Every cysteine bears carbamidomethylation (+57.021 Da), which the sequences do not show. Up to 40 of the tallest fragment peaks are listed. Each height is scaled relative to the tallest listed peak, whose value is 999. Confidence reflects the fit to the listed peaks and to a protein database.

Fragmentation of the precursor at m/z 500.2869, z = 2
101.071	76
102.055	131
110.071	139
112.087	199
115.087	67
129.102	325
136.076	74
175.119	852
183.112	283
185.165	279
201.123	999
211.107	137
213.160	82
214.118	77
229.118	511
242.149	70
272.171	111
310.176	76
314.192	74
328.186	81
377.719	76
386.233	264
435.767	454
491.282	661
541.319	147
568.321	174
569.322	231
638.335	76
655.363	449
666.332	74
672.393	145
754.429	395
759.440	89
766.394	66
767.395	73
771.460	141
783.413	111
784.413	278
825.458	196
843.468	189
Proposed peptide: EVVNNIRR (prob. 0.95)
Modifications: none | Formula: C41H74N16O13 | Precursor mass error: -2.9 ppm | Share of listed intensity explained: 68% | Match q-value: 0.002 | Organism: Mus musculus | Measured neutral mass: 998.559 Da
Identified fragments: a1 at 102.055 | imm(R-NH3) at 112.087 | y1 at 175.119 | a2 at 201.123 | b2-H2O at 211.107 | int. VN at 214.118 | b2 at 229.118 | b3-H2O at 310.176 | y2-NH3 at 314.192 | b3 at 328.186 | y6-NH3^2 at 377.719 | y6^2 at 386.233 | y7^2 at 435.767 | precursor-H2O^2 at 491.282 | y4-NH3 at 541.319 | y5-NH3 at 655.363 | y5 at 672.393 | y6-NH3 at 754.429 | y6 at 771.460 | b7 at 825.458

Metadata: This sample is of Mus musculus origin. Protein cleavage by trypsin. Analysis was carried out on Q Exactive.